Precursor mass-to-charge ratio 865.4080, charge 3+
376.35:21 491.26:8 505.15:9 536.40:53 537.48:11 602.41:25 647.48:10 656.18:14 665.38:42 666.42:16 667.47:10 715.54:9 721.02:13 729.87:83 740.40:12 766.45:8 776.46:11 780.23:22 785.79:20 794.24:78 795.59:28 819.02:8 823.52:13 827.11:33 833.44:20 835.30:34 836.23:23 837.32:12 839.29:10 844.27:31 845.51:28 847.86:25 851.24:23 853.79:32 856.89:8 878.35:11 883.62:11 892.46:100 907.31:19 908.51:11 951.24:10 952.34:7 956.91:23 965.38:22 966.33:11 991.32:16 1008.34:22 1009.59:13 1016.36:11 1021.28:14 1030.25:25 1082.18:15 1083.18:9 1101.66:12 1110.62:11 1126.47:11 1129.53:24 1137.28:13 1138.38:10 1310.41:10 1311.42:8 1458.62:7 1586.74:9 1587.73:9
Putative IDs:
- [+229.1629]-YGGC[+57.0215]LGNMNNFETLEEC[+57.0215]K[+229.1629] (99%)
Modified residues: a TMT 6/10/11-plex tag on the N-terminus, carbamidomethylation on C4, carbamidomethylation on C17 and a TMT 6/10/11-plex tag on K18 | Chemical formula: C104[13C]8H174N26[15N]2O36S3 | Intensity explained: 36% | Cleavages seen: 10 of 17 | Source protein: Tissue factor pathway inhibitor (TFPI, P10646) | Protein's organism: Homo sapiens | Order not shown by the fragments: G2-L5, G6-N7, M8-N10, C17-K18
What each peak is:
376.35 21 unassigned
491.26 8 unassigned
505.15 9 unassigned
536.40 53 y2
537.48 11 y2 isotope
602.41 25 unassigned
647.48 10 unassigned
656.18 14 b10 2+
665.38 42 y3
666.42 16 y3 isotope
667.47 10 unassigned
715.54 9 unassigned
721.02 13 unassigned
729.87 83 unassigned
740.40 12 unassigned
766.45 8 unassigned
776.46 11 unassigned
780.23 22 b5
785.79 20 unassigned
794.24 78 y4
795.59 28 unassigned
819.02 8 unassigned
823.52 13 unassigned
827.11 33 unassigned
833.44 20 unassigned
835.30 34 b13-H2O 2+
836.23 23 unassigned
837.32 12 unassigned
839.29 10 unassigned
844.27 31 b13 2+
845.51 28 unassigned
847.86 25 unassigned
851.24 23 unassigned
853.79 32 unassigned
856.89 8 unassigned
878.35 11 unassigned
883.62 11 unassigned
892.46 100 unassigned
907.31 19 y5
908.51 11 y5 isotope
951.24 10 b7
952.34 7 b7 isotope
956.91 23 unassigned
965.38 22 b15 2+
966.33 11 unassigned
991.32 16 y6-NH3
1008.34 22 y6
1009.59 13 unassigned
1016.36 11 unassigned
1021.28 14 unassigned
1030.25 25 unassigned
1082.18 15 unassigned
1083.18 9 unassigned
1101.66 12 y17 2+
1110.62 11 unassigned
1126.47 11 unassigned
1129.53 24 unassigned
1137.28 13 y7
1138.38 10 y7 isotope
1310.41 10 b10
1311.42 8 b10 isotope
1458.62 7 unassigned
1586.74 9 unassigned
1587.73 9 unassigned

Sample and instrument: Sample species: Homo sapiens. Sample conditions: run type: fraction series; material: hiPSC-derived pancreatic endocrine cells and adult pancreatic islets (mixed in TMT pool); extract: basic pH reversed-phase peptide fraction. Peptides were generated by digestion with trypsin. These are CID spectra acquired on Orbitrap Fusion. Expect fragment mass errors of up to 0.5 m/z.